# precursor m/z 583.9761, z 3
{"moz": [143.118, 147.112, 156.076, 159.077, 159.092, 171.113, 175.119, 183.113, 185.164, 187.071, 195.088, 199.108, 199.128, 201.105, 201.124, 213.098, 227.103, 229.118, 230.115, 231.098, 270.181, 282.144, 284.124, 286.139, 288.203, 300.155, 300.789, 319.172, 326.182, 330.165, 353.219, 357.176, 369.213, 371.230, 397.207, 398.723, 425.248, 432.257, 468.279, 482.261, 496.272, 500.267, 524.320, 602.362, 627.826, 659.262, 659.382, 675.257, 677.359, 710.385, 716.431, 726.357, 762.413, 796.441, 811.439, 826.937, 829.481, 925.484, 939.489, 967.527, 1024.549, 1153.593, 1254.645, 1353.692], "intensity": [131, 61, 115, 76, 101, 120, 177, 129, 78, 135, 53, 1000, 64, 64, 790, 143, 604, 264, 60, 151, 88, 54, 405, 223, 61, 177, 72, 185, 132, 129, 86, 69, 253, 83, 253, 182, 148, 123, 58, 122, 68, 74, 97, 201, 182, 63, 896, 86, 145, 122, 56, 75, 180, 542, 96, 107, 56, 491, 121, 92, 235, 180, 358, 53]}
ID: PEGLVTEVEHGGILGSR
Confidence in the match: 0.99
Modifications: none | Chemical formula: C75H124N22O26 | Monoisotopic mass: 1748.9057 Da | Precursor mass error: +0.4 ppm | Cleavages seen: 14 of 16 | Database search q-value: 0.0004 | Termini: one end was not made by the enzyme | Stretches of unproven order: G12-I13, G15-S16
Annotation: int. GL-CO = 143.118; int. EG-CO = 159.077; int. GL = 171.113; y1 = 175.119; int. VT-H2O = 183.113; int. EG = 187.071; int. HG = 195.088; a2 = 199.108; int. VT = 201.124; b2 = 227.103; int. EV = 229.118; int. TE = 231.098; int. GLV = 270.181; int. EGL-H2O = 282.144; b3 = 284.124; int. EGL = 300.155; y3 = 319.172; int. VTE = 330.165; a4 = 369.213; int. GLVT = 371.230; b4 = 397.207; y8²⁺ = 398.723; y4 = 432.257; a5 = 468.279; b5 = 496.272; y6 = 602.362; y12²⁺ = 627.826; y7 = 659.382; y13²⁺ = 677.359; y15²⁺ = 762.413; y8 = 796.441; y16²⁺ = 826.937; y9 = 925.484; y10 = 1024.549; y11 = 1153.593; y12 = 1254.645

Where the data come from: The biological source of the sample is Rattus norvegicus. The protease used was trypsin. Which instrument and fragmentation? Q Exactive and HCD.